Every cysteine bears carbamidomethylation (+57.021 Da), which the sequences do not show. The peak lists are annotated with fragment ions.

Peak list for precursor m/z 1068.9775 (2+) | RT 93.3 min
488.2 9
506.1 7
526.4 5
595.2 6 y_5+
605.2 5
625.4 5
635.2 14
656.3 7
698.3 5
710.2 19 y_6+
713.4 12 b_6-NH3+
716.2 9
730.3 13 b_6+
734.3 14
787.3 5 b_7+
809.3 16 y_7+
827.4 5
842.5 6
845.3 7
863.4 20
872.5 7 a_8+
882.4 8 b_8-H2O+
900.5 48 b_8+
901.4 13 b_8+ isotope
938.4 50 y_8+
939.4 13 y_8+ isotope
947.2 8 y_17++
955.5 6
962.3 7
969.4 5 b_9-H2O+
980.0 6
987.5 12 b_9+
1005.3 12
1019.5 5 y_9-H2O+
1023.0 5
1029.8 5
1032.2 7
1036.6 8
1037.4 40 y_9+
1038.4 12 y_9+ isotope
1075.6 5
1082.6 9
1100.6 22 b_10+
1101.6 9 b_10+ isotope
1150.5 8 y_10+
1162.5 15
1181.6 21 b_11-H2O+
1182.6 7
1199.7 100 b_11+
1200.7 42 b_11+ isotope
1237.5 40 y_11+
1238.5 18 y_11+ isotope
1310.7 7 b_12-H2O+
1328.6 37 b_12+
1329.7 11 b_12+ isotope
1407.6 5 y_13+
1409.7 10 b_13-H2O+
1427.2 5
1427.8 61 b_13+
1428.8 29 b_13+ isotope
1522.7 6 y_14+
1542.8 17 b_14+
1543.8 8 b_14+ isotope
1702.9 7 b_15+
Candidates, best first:
  DELEKDGISLVEVDCTEEG (0.99)
Modifications: only the fixed ones | Formula: C87H141N21O39S | Theoretical neutral mass: 2135.9416 Da | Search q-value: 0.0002 | Source protein: Putative protein disulfide-isomerase C1F5.02 (SPAC1F5.02, Q10057) | Position in protein: 66-84 | Protein's organism: Schizosaccharomyces pombe | Measured neutral mass: 2135.940 Da | Order not shown by the fragments: D1-E2, L3-K5, T16-G19

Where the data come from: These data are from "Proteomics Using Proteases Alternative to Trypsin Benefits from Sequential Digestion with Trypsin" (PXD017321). Sample from Schizosaccharomyces pombe OY26. Sample details: strain: oy26; material: whole cell lysate; extract: in-gel digest with AspN. Peptides were produced with Asp-N as the protease. Mass spectrometer: LTQ Orbitrap Elite. Fragmentation method: CID. Fragment m/z values are accurate only to about 0.5.